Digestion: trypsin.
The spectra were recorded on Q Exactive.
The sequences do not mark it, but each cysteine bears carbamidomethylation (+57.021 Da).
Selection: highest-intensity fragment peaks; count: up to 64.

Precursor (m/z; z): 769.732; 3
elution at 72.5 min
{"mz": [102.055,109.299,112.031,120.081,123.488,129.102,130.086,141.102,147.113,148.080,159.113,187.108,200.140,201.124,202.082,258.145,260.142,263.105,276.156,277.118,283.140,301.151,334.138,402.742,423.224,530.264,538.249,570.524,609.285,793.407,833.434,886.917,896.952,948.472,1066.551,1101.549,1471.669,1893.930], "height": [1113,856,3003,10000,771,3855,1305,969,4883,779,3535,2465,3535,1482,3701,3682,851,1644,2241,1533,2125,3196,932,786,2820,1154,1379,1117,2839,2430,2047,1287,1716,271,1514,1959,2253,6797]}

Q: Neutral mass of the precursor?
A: It is 2306.174 Da, since (m/z − 1.00728) × 3 gives that value.

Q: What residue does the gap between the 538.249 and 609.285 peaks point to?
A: Delta = 71.036; match: alanine (A) (residue mass 71.037).

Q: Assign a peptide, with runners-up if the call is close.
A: VSNLTQAWRPVFDAIADFEK (99%)

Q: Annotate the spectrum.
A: 147.11 y1 +K | 276.16 y2 +E | 423.22 y3 +F | 538.25 y4 +D | 609.29 y5 +A | 793.41 y7 +AI | 896.95 y15^2 | 1893.93 y16 +T | 187.11 b2 +VS | 301.15 b3 +N | 129.10 y1-H2O | 130.09 y1-NH3 | 258.15 y2-H2O | 283.14 b3-H2O | 159.11 a2 | 202.08 int(SN) | 277.12 int(FE) | 334.14 int(FDA) | 530.26 int(PVFDA) | 102.06 E immonium | 120.08 F immonium

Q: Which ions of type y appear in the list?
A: y1, y2, y3, y4, y5, y7, y15 and y16.

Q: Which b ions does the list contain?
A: b2 and b3.

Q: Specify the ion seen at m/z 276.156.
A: The peak at m/z 276.156 is assigned to y2, which represents the last 2 residues (EK), charge 1+.

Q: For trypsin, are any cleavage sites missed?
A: Missed sites: 0.